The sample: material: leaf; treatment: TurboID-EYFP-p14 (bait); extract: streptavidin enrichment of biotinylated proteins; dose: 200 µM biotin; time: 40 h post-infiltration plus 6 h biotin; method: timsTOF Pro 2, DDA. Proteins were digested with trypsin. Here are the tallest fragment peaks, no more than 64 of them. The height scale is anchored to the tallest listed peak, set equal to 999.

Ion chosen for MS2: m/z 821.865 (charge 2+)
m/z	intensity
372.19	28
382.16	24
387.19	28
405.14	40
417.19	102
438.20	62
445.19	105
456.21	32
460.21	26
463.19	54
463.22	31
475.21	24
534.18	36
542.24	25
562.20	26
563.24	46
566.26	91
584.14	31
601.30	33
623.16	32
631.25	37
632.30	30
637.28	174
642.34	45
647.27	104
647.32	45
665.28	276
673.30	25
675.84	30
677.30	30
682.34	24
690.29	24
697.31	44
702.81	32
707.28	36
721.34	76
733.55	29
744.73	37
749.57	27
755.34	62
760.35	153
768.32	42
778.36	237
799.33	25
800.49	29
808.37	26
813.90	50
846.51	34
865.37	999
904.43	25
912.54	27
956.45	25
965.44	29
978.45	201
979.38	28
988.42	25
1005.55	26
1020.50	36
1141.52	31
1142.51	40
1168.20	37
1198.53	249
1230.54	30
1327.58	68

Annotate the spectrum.
y4+ at 566.26; y6+ +DS at 768.32; y7+ +P at 865.37; y8+ +I at 978.45; y9+ +Y at 1141.52; y10+ +G at 1198.53; y11+ +E at 1327.58; b4+ at 445.19; b6+ +GY at 665.28; b7+ +I at 778.36; y13-H2O++ at 755.34; b6-H2O+ at 647.27; b7-H2O+ at 760.35; a6+ at 637.28; internal SIEG at 387.19; internal IEGY at 463.22

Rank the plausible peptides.
- N[Deamidated]SIEGYIPDSFDER: 98%

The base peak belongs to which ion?
The annotation at m/z 865.37 is y7+, which stands for the last 7 residues (PDSFDER), charge 1+.

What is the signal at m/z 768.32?
Assignment for m/z 768.32: y6+, i.e. the last 6 residues (DSFDER), charge 1+.

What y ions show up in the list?
y4, y6, y7, y8, y9, y10 and y11.

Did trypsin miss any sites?
Missed cleavages: none.